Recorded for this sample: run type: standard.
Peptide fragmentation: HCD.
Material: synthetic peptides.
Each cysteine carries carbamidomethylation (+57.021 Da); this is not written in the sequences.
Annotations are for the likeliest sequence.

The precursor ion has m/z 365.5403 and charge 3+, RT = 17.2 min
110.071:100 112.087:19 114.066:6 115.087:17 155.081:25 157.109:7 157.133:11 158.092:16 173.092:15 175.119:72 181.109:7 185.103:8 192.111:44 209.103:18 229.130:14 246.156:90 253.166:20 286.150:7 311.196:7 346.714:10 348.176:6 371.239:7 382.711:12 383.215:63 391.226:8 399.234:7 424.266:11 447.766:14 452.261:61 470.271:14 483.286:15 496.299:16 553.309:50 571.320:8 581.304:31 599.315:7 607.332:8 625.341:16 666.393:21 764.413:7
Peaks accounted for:
175.119	y1 +R
246.156	y2 +A
383.215	y3 +H
192.111	y3++
496.299	y4 +L
625.341	y5 +E
391.226	y6++ +R
447.766	y7++ +L
483.286	y8++ +A
470.271	b4
599.315	b5 +E
157.109	y1-H2O
158.092	y1-NH3
229.130	y2-NH3
607.332	y5-H2O
764.413	y6-NH3
382.711	y6-NH3++
452.261	b4-H2O
581.304	b5-H2O
173.092	a2
571.320	a5
181.109	int(HA-CO)
209.103	int(HA)
286.150	int(RE)
399.234	int(LRE)
110.071	Imm-H
112.087	Imm-R-NH3
Top hit: EALRELHAR 0.99
Modified residues: none; Molecular formula: C46H79N17O14; Calculated monoisotopic mass: 1093.5992 Da; Mass error: -0.2 ppm; Backbone bonds with an ion: 8 of 8; Neutral mass: 1093.599 Da; Stretches of unproven order: none